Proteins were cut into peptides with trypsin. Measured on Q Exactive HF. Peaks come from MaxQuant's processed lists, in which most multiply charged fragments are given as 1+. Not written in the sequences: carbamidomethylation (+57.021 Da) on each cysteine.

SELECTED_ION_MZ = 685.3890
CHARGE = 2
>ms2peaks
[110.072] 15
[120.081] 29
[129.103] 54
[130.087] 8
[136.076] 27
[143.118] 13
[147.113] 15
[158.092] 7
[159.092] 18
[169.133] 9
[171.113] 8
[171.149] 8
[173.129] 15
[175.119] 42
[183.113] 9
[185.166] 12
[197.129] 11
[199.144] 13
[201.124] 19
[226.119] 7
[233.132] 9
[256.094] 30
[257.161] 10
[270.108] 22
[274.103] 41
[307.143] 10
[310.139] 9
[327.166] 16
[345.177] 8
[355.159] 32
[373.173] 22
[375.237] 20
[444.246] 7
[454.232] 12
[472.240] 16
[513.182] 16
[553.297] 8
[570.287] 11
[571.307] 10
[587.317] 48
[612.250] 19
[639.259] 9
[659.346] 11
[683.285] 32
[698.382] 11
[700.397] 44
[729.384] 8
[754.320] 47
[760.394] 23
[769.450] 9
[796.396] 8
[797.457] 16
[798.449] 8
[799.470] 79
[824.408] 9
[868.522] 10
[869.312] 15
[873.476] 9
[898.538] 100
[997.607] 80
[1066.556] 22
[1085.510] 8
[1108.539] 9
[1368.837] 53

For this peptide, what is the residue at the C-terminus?
R = arginine.

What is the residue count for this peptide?
Number of residues: 13.

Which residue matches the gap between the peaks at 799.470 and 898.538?
Difference 99.068, in line with valine (V) (residue mass 99.068).

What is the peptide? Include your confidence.
#1 GDTVVVVLPDSIR - 0.99

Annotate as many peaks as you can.
y1-NH3: 158.092
VV-CO internal: 171.149
TV-CO internal: 173.129
y1: 175.119
TV-H2O internal: 183.113
VV internal: 199.144
TV internal: 201.124
b3-H2O: 256.094
b3: 274.103
a4: 345.177
b4-H2O: 355.159
b4: 373.173
y3: 375.237
a5: 444.246
b5-H2O: 454.232
b5: 472.240
b6-H2O: 553.297
y5-NH3: 570.287
b6: 571.307
y5: 587.317
y6: 700.397
y7: 799.470
y8: 898.538
y9: 997.607

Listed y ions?
y1, y3, y5, y6, y7, y8 and y9.

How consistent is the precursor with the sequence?
The calculated m/z is 685.3879, so the error is +1.6 ppm.